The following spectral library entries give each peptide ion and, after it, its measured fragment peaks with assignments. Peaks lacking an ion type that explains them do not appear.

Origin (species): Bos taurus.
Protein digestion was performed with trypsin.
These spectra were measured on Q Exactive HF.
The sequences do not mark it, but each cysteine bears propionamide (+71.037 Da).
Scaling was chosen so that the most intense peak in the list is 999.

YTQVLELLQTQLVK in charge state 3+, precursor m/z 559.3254
129.102	455	y1-H2O
130.086	295	y1-NH3
136.076	566	Imm-Y
147.113	616	y1
237.123	265	a2
246.181	287	y2
343.197	220	int LQT
359.266	301	y3
393.175	382	b3
492.243	336	b4
588.374	978	y5
605.327	294	b5
699.408	593	y6-NH3
716.438	999	y6
734.367	460	b6
829.516	418	y7
Confidence: confident

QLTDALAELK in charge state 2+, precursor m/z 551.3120
84.045	62	Imm-E-H2O
84.081	141	Imm-K-NH3
86.097	999	Imm-L/I
101.071	60	a1
102.055	88	Imm-E
129.102	195	y1-H2O
130.086	55	y1-NH3
147.113	138	y1
214.155	115	a2
260.195	88	y2
288.117	50	int TDA
460.276	79	y4
542.305	161	precursor-H2O++
573.358	61	y5
644.392	74	y6
742.382	68	y7-NH3
759.418	63	y7
860.469	113	y8
Confidence: confident

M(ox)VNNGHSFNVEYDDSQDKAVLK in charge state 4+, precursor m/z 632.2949
219.116	999	a2
247.110	277	b2
260.196	374	y2
430.301	142	y4
444.760	395	y8++
502.275	254	y9++
509.211	197	b9++
558.396	152	y5
559.785	161	y10++
641.320	480	y11++
673.419	186	y6
696.835	154	y12-H2O++
705.841	350	y12++
755.360	264	y13++
760.693	230	y20+++
812.389	125	y14++
888.514	187	y8
929.452	162	y16++
1003.533	146	y9
1118.567	266	y10
1281.634	227	y11
Confidence: confident

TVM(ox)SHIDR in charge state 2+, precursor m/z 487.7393
72.081	60	Imm-V
74.060	46	a1
86.097	35	Imm-L/I
110.071	21	Imm-H
173.128	999	a2
175.119	204	y1
201.123	262	b2
235.073	32	int M(ox)S
270.648	71	y4++
290.146	63	y2
305.157	25	y5-H2O++
314.164	32	y5++
348.158	41	b3
355.682	171	y6-CH4SO++
378.675	53	y6-H2O++
379.172	27	y6-NH3++
387.681	312	y6++
403.230	83	y3
405.216	61	y7-CH4SO++
437.215	132	y7++
455.738	134	precursor-CH4SO++
478.732	42	precursor-H2O++
540.287	96	y4
627.320	255	y5
710.356	304	y6-CH4SO
774.354	225	y6
Confidence: confident

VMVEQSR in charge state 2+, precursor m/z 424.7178
72.081	789	Imm-V
84.044	32	Imm-E-H2O
101.071	29	Imm-Q
102.055	24	Imm-E
104.053	111	Imm-M
175.118	262	y1
201.124	40	int VE-CO
203.121	999	a2
229.118	38	int VE
231.116	403	b2
245.125	28	y2-NH3
262.151	39	y2
309.663	27	y5++
373.183	36	y3-NH3
390.210	178	y3
519.251	312	y4
618.319	884	y5
749.360	165	y6
Confidence: confident

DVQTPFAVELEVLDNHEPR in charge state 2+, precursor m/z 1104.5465
175.119	192	y1
187.109	258	a2
199.107	114	int TP
212.103	136	int QT-H2O
215.103	294	b2
230.113	189	int QT
272.172	594	y2
316.165	190	int PFA
343.162	342	b3
444.209	419	b4
652.315	396	y5
767.339	284	y6
880.423	291	y7
882.948	716	y15++
933.474	203	y16++
979.489	338	y8
1096.023	177	precursor-NH3++
1108.544	387	y9
1221.618	358	y10
1350.653	545	y11
1449.729	454	y12
1520.779	183	y13
1764.907	999	y15
Confidence: confident